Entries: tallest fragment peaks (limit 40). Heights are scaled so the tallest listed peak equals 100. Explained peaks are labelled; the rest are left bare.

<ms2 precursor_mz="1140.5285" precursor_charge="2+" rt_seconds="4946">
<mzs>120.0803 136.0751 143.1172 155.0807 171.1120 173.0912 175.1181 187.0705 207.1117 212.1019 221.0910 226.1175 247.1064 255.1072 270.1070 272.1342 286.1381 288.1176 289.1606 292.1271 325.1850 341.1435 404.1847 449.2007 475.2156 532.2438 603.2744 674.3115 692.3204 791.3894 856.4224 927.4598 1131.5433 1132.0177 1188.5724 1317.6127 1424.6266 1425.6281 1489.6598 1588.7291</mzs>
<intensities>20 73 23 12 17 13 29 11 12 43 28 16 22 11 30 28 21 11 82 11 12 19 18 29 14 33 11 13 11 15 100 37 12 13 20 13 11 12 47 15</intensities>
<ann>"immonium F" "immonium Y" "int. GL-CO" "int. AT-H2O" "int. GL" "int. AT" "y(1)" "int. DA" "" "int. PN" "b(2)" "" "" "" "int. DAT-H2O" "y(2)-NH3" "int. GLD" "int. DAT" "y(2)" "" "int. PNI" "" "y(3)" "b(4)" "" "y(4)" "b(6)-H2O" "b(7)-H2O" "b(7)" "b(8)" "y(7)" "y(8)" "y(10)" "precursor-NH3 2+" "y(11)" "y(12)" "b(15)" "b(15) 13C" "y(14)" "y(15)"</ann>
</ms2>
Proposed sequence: YGLDATAVGDEGGFAPNIQDNR, almost certain
Modifications: none
Calculated mass: 2279.0455 Da
Error: -1.3 ppm
Matched intensity: 89%
Bond coverage: 13 of 21
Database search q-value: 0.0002
Stretches of unproven order: Y1-G2, L3-D4, A5-A7, G9-D10, G13-F14, P16-I18

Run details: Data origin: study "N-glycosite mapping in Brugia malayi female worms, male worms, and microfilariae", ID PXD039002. Taxon: Brugia malayi. Sample details: material: microfilariae; time: microfilariae; treatment: PNGase F deglycosylation in 18O water; extract: total tryptic peptides (no enrichment). Proteolytic enzyme: trypsin. Instrument: Q Exactive, HCD.